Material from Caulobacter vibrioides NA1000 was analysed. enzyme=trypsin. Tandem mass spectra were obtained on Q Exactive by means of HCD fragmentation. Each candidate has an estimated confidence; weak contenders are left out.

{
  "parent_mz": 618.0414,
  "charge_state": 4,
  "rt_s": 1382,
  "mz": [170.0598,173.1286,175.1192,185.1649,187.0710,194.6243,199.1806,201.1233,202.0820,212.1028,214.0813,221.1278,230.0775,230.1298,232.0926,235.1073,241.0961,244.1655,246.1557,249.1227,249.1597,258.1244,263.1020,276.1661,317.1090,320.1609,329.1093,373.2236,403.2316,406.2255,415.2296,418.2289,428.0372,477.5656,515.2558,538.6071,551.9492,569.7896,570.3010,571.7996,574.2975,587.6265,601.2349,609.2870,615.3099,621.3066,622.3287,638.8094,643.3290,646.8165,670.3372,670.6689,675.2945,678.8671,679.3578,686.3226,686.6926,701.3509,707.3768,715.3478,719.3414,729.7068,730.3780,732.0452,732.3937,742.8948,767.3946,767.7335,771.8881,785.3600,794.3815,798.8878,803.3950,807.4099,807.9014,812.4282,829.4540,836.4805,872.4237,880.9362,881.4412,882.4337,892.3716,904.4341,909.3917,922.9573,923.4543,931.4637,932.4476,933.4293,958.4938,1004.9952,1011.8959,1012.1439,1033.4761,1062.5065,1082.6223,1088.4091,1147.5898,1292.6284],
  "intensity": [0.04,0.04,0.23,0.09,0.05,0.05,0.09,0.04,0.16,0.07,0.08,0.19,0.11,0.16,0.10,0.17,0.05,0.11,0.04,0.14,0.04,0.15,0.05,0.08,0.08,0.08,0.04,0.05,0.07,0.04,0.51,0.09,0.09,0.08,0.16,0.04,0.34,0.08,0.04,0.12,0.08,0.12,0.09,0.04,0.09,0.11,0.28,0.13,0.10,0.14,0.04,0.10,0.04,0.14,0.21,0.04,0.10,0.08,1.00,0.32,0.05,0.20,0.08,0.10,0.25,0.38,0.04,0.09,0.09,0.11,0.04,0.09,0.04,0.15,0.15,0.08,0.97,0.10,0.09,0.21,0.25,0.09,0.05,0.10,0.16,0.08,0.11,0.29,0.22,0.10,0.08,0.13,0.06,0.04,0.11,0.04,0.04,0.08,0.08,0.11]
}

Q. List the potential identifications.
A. SGSNDFTFALHGNYEPNSLRDK, probability 0.99

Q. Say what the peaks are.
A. {"b3-H2O+": 214.0813, "b3+": 232.0926, "int SND": 317.1090, "int TFA": 320.1609, "b4-NH3+": 329.1093, "y7-H2O++": 406.2255, "y7++": 415.2296, "y14+++": 538.6071, "y15+++": 587.6265, "y10-H2O++": 609.2870, "y16+++": 621.3066, "y11++": 646.8165, "y17+++": 670.3372, "y17+++ isotope": 670.6689, "y12++": 715.3478, "y6+": 732.3937, "y13++": 771.8881, "y14-NH3++": 798.8878, "y14++": 807.4099, "y7-NH3+": 812.4282, "y7+": 829.4540, "y15-NH3++": 872.4237, "y15++": 880.9362, "y15++ isotope": 881.4412, "y16-NH3++": 922.9573, "y16-NH3++ isotope": 923.4543, "y16++": 931.4637, "y8+": 958.4938, "y17++": 1004.9952, "y18++": 1062.5065, "y11+": 1292.6284}

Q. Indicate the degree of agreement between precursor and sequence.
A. The mass error is +0.3 ppm, as the calculated m/z is 618.0412.